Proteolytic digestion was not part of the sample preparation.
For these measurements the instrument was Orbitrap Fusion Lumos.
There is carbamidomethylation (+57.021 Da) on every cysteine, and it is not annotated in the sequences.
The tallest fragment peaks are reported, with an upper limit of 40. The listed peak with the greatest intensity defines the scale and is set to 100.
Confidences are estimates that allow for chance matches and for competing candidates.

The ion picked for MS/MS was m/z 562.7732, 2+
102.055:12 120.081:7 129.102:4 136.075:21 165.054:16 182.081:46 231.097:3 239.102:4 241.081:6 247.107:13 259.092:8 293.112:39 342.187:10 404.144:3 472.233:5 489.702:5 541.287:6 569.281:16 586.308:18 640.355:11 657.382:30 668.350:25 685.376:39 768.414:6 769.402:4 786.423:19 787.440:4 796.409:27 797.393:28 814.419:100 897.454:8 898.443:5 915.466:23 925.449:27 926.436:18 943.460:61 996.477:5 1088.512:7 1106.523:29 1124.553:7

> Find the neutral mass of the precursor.
1123.532 Da, where the mass equals 2 times (m/z − 1.00728).

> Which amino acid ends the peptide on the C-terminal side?
Y, that is, tyrosine.

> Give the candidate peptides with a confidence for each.
QGRPFVEEY
Match confidence: almost certain
Runners-up: none

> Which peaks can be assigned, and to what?
imm E = 102.055; imm F = 120.081; imm Y = 136.075; y1 = 182.081; int EE-CO = 231.097; int EE-H2O = 241.081; int EE = 259.092; y2-H2O = 293.112; b3 = 342.187; b8(2+) = 472.233; b5-NH3 = 569.281; b5 = 586.308; a6 = 657.382; b6-NH3 = 668.350; b6 = 685.376; a7 = 786.423; b7-H2O = 796.409; b7-NH3 = 797.393; b7 = 814.419; a8 = 915.466; b8-H2O = 925.449; b8-NH3 = 926.436; b8 = 943.460; y8 = 996.477

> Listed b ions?
b3, b5, b6, b7 and b8.

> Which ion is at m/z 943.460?
It is b8 at m/z 943.460: the first 8 residues (QGRPFVEE), charge 1+.

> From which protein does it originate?
Rab-like protein 6 (RABL6, Q3YEC7, Homo sapiens), residues 64 to 72.